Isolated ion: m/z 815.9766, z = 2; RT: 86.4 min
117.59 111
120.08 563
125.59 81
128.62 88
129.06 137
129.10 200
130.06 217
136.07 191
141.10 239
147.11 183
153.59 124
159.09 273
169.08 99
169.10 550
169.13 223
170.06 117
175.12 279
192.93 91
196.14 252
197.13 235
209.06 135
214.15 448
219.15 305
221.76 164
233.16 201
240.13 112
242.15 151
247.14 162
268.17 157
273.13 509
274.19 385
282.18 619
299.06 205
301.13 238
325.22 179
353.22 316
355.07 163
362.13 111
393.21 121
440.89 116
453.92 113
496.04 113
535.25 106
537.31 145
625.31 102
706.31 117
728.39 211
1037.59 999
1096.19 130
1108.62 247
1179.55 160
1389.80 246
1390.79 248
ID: QIPALAPVLPLEDVR (confidence 90%)
PTMs: none | Chemical formula: C75H127N19O21 | Intensity explained: 35% | Bond coverage: 6 of 14 | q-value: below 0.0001 | Protein: VWFA domain-containing protein (NITMOv2_4068, A0A0K2GIM2) | Position in protein: 176-190 | Organism: Nitrospira moscoviensis
Explained peaks: {"175.12": "y1", "274.19": "y2", "728.39": "y6", "1037.59": "y9", "1108.62": "y10", "1389.80": "y13", "242.15": "b2", "393.21": "b4-17", "214.15": "a2", "268.17": "int APV", "282.18": "int IPA", "353.22": "int PALA"}

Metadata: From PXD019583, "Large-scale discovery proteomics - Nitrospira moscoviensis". Sample origin: Nitrospira moscoviensis. The proteins were cleaved with trypsin. Acquisition was done on Q Exactive.